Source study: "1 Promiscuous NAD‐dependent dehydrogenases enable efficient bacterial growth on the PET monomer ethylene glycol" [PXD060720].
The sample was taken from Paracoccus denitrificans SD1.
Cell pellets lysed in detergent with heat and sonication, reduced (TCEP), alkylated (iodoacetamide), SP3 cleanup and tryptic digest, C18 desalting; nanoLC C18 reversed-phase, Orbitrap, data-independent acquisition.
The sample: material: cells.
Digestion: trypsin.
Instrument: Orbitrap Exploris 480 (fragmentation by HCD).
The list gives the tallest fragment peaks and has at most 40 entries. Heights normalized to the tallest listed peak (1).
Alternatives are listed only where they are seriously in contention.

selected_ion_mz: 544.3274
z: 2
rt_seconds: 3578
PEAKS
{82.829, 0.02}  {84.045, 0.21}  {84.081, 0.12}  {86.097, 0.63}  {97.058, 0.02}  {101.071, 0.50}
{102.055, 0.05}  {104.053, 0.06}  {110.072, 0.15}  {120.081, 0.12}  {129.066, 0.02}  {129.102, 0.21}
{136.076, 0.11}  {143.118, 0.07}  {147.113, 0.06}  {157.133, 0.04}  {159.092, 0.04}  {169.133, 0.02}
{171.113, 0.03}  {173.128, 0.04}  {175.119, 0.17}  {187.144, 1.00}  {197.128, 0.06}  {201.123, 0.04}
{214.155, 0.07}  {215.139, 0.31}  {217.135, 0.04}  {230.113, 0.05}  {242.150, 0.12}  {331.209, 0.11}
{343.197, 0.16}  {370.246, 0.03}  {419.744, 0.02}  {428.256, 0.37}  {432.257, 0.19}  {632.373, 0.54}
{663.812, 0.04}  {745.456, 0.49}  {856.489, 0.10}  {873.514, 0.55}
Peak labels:
175.119  y(1) +R
331.209  y(3) +GV
432.257  y(4) +T
632.373  y(6) +SL
745.456  y(7) +L
873.514  y(8) +Q
215.139  b(2) +TL
343.197  b(3) +Q
856.489  y(8)-NH3
428.256  y(8)-H2O++
197.128  b(2)-H2O
187.144  a(2)
173.128  internal LS-CO
201.123  internal LS
214.155  internal LQ-CO
242.150  internal LQ
84.045  immonium Q-NH3
86.097  immonium L/I
101.071  immonium Q
Putative IDs:
1. TLQLSLTGVR (confidence 0.99)
Modified residues: none
Formula: C47H86N14O15
Share of listed intensity explained: 81%
Backbone bonds with an ion: 6 of 9
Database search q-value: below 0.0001
Observed mass: 1086.640 Da